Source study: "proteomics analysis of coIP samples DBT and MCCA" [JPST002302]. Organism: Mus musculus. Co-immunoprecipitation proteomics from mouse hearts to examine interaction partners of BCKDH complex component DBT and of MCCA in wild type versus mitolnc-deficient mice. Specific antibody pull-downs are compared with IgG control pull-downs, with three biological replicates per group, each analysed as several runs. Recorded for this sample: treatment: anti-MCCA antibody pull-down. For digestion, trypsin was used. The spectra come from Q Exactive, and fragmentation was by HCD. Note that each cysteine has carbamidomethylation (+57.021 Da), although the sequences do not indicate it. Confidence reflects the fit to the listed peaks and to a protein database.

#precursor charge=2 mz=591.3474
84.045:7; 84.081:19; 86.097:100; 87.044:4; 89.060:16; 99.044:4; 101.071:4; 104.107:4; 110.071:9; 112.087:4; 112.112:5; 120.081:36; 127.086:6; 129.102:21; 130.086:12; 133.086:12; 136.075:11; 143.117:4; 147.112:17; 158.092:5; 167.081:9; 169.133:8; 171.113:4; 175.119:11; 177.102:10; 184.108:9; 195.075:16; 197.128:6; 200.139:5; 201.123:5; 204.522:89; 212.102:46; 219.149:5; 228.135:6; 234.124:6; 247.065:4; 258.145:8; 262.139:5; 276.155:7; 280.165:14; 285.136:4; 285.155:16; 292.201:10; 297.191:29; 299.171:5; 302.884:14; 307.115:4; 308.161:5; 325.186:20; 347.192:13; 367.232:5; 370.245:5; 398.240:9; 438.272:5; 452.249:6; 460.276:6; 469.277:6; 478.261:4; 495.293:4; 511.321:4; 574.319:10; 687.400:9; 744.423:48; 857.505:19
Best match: (+26)-QGLLGINIAEK
Match probability: 85%
Modified residues: an acetaldehyde adduct on the N-terminus
Matched intensity: 59%
Cleavages seen: 9 of 10
Neutral mass: 1180.680 Da
Order not shown by the fragments: Q1-G2
Ions assigned: 84.045 is imm(E-H2O); 84.081 is imm(K-NH3); 86.097 is imm(L/I); 101.071 is imm(Q); 127.086 is a1; 129.102 is y1-H2O; 130.086 is y1-NH3; 143.117 is int(GL-CO); 147.112 is y1; 171.113 is int(GL); 184.108 is a2; 195.075 is b2-NH3; 200.139 is int(IN-CO); 212.102 is b2; 228.135 is int(IN); 258.145 is y2-H2O; 276.155 is y2; 285.155 is int(GIN); 297.191 is a3; 299.171 is int(NIA); 308.161 is b3-NH3; 325.186 is b3; 347.192 is y3; 398.240 is int(LGIN); 438.272 is b4; 460.276 is y4; 478.261 is b5-NH3; 495.293 is b5; 574.319 is y5; 687.400 is y6; 744.423 is y7; 857.505 is y8